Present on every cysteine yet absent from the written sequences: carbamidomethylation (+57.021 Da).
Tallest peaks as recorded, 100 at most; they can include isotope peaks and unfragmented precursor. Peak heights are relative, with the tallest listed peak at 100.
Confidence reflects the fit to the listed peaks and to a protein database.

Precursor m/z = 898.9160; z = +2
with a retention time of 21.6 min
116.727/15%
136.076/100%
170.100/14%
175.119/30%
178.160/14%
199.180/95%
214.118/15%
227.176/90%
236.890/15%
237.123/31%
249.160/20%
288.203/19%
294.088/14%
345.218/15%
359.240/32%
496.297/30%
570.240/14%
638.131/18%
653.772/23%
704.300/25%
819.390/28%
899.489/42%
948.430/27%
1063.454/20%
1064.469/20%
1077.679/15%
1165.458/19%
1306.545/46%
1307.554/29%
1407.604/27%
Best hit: LLYTGGEDECYHAIR (prob. 99%)
PTMs: only the fixed ones; Cleavages seen: 10 of 14; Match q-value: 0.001; Protein match: Elongation factor 2 (H312_02739, A0A059EXU3); Residues: 365-379; Precursor neutral mass: 1795.817 Da
Peak labels: immonium Y (136.076), y1 (175.119), a2 (199.180), b2 (227.176), y2 (288.203), y3 (359.240), y4 (496.297), y11^2 (653.772), y12^2 (704.300), y6 (819.390), y7 (948.430), y8 (1063.454), y11 (1306.545), y11+i (1307.554), y12 (1407.604)

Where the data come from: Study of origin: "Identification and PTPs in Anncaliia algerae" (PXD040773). Species: Anncaliia algerae. Digested with trypsin. Fragment spectra were generated by HCD and measured on Q Exactive HF.